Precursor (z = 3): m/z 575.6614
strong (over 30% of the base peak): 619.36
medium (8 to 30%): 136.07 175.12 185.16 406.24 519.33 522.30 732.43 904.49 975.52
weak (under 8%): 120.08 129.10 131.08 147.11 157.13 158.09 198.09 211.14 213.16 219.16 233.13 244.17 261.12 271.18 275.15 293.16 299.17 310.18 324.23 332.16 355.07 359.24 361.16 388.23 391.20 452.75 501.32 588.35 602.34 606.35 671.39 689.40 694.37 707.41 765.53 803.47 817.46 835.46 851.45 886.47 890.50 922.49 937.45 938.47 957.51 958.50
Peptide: (ac)-IHLISTQSAIPYALR
Estimated probability: 85%
Also possible: n/a
PTMs: acetylation on the N-terminus; Elemental formula: C79H129N21O22; Precursor error: +0.2 ppm; Explained intensity: 75%; Bond coverage: 12 of 14; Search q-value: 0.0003; From protein: Fibrinogen gamma chain (FGG, P02679); Organism: Homo sapiens; Precursor neutral mass: 1723.962 Da
Peak labels: y5 619.36, y1 175.12, b8-H2O 904.49, b4 519.33, immonium Y 136.07, b3 406.24, y6 732.43, y4 522.30, b9-H2O 975.52, b6-H2O 689.40, b3-H2O 388.23, b2-H2O 275.15, y8 890.50, internal-PYA 332.16, b2 293.16, y5^2 310.18, internal-IP 211.14, b5 606.35, b8 922.49, b8-H2O^2 452.75, internal-PY-CO 233.13, b7 835.46, b4-H2O 501.32, y3 359.24, internal-PY 261.12, b11^2 602.34, y7 803.47, b5-H2O 588.35, b7-H2O 817.46, b6 707.41, y1-NH3 158.09, y2-NH3 271.18

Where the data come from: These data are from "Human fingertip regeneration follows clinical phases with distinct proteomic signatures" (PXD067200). The sample derives from Homo sapiens. The sample: material: wound fluid; clinical group: fingertip amputation wound; treatment: silicone finger cap. The sample was digested using trypsin. Mass spectrometer: Q Exactive HF.